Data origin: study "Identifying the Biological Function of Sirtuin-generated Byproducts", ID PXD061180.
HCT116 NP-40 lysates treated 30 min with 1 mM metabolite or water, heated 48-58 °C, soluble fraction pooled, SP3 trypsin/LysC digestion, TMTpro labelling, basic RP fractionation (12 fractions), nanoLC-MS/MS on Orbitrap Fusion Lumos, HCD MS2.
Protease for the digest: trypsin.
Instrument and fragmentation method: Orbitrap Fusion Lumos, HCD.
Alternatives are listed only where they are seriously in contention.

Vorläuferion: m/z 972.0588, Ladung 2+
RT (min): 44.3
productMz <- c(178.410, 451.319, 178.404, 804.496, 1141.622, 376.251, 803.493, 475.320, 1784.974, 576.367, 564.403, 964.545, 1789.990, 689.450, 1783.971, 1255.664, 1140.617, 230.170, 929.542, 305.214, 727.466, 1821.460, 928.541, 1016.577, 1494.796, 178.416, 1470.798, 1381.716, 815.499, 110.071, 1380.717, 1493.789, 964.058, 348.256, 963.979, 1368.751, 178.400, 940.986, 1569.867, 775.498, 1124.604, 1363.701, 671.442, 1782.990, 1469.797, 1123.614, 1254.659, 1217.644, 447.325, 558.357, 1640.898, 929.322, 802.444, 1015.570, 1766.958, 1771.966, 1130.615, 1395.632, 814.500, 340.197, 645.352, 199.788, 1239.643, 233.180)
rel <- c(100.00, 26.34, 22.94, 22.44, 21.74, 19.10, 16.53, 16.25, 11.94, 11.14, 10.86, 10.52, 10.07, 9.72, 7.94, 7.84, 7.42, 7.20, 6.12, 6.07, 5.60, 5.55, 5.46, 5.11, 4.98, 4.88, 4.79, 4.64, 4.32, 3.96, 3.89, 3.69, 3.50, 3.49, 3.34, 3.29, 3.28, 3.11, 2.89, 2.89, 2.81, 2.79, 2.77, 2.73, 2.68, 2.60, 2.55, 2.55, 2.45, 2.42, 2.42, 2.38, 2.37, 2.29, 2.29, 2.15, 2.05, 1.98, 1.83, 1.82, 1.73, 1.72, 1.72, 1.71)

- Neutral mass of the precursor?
  Applying (m/z − 1.00728) × 2 yields 1942.103 Da.

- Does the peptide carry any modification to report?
  Yes, it carries a TMTpro tag on the N-terminus and a TMTpro tag on K12.

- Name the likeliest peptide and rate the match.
  * [TMTpro]-AVTLNPDNSYIK[TMTpro] [99%]

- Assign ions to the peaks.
  whole tag = 305.214, a1 = 348.256, b1 = 376.251, a2 = 447.325, y1 = 451.319, b2 = 475.320, b3-H2O = 558.357, y2 = 564.403, b3 = 576.367, b4-H2O = 671.442, b4 = 689.450, y3 = 727.466, a5 = 775.498, b5 = 803.493, y4 = 814.500, y5 = 928.541, y5 isotope = 929.542, b7 = 1015.570, y7 = 1140.617, y8 = 1254.659

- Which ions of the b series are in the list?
  b1, b2, b3, b4, b5 and b7.

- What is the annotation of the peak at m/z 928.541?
  The ion observed at m/z 928.541 is y5. It represents the last 5 residues (NSYIK), charge 1+.

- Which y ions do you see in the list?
  y1, y2, y3, y4, y5, y7 and y8.

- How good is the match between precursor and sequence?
  The expected m/z is 972.0583, making the error +0.5 ppm.